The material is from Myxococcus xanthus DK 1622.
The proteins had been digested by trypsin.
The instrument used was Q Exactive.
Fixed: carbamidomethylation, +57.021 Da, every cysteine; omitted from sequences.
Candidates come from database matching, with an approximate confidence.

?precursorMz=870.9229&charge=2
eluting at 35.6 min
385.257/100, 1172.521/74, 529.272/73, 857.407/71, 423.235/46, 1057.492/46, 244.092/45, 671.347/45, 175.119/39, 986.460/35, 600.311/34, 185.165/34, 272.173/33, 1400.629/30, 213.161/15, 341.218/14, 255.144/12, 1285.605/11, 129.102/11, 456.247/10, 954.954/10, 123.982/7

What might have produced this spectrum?
LVQDLDAEGEAAPQER - confident

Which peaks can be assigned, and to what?
y1 (175.12), a2 (185.17), b2 (213.16), internal-QD (244.09), b3 (341.22), b4 (456.25), y4 (529.27), y5 (600.31), y6 (671.35), y8 (857.41), y9 (986.46), y10 (1057.49), y11 (1172.52), y12 (1285.61), y13 (1400.63)